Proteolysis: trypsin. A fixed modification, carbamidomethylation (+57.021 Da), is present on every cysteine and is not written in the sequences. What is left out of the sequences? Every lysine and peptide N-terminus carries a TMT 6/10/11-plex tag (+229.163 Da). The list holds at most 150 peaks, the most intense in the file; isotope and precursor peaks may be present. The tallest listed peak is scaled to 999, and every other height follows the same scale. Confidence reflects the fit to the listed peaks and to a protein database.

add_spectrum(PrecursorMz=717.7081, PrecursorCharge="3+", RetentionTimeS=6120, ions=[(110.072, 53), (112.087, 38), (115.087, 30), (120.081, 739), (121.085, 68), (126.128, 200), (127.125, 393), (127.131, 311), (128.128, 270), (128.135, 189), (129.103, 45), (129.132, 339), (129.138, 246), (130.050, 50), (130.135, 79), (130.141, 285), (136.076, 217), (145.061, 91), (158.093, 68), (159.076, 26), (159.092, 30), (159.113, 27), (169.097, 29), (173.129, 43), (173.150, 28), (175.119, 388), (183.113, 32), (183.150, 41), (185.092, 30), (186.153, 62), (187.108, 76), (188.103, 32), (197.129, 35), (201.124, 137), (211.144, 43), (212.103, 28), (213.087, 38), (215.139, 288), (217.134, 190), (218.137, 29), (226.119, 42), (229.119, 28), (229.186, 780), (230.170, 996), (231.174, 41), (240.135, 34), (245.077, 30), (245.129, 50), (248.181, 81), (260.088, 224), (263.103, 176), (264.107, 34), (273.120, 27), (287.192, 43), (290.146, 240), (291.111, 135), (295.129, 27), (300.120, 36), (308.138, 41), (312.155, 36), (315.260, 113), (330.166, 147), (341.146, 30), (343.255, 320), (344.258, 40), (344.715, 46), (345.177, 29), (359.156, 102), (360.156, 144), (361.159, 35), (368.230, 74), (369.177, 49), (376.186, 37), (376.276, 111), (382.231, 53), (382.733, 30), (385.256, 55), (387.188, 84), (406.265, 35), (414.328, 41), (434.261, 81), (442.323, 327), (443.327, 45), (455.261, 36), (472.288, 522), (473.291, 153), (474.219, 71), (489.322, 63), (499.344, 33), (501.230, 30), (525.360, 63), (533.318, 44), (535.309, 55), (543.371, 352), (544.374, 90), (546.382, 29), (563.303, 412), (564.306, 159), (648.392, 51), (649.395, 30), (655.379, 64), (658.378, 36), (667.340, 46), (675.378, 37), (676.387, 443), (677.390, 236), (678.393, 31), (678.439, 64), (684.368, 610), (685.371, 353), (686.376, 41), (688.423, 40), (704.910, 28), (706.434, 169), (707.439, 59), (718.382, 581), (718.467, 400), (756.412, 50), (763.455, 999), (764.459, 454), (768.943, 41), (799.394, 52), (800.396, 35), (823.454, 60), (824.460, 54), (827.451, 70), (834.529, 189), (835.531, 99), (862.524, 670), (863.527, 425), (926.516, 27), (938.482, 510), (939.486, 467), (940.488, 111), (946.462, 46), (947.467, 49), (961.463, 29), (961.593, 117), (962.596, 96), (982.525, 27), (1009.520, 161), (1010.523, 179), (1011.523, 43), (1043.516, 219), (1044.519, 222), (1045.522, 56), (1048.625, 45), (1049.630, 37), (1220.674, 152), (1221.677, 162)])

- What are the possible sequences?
  GFELFDAVPFDPDSPLR
Confidence: 99%

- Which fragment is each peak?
  * 230.170 = whole tag
* 120.081 = immonium F
* 684.368 = y6+
* 472.288 = y4+
* 938.482 = b6+
* 939.486 = b6+ iso1
* 676.387 = b4+
* 563.303 = b3+
* 127.125 = reporter
* 175.119 = y1+
* 685.371 = y6+ iso1
* 129.132 = reporter
* 127.131 = reporter
* 130.141 = reporter
* 128.128 = reporter
* 129.138 = reporter
* 677.390 = b4+ iso1
* 1044.519 = y9+ iso1
* 1043.516 = y9+
* 126.128 = reporter
* 128.135 = reporter
* 1010.523 = b7+ iso1
* 1009.520 = b7+
* 564.306 = b3+ iso1
* 473.291 = y4+ iso1
* 360.156 = PFD internal
* 940.488 = b6+ iso2
* 434.261 = b2+
* 130.135 = reporter
* 368.230 = y3-NH3+
* 158.093 = y1-NH3+
* 121.085 = immonium F iso1
* 823.454 = b5+
* 1045.522 = y9+ iso2
* 535.309 = a3+
* 385.256 = y3+
* 824.460 = b5+ iso1
* 799.394 = y7+
* 648.392 = a4+
* 947.467 = y8+ iso1
* 946.462 = y8+
* 667.340 = y6-NH3+
* 1011.523 = b7+ iso2
* 287.192 = b1+
* 231.174 = whole tag iso1
* 686.376 = y6+ iso2
* 112.087 = immonium R-NH3
* 376.186 = LFD internal
* 455.261 = y4-NH3+
* 300.120 = PDS internal
* 658.378 = b4-H2O+
* 800.396 = y7+ iso1
* 406.265 = a2+
* 361.159 = PFD internal iso1
* 678.393 = b4+ iso2
* 649.395 = a4+ iso1

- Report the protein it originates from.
  Nitrate import ATP-binding protein NrtC (nrtC, P38045), residues 621 to 637.

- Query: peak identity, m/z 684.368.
  The peak at m/z 684.368 is the ion y6+, which here means the last 6 residues (PDSPLR), charge 1+.

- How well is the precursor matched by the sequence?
  The deviation from the calculated m/z of 717.7035 is +6.4 ppm.

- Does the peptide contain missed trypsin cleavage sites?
  None.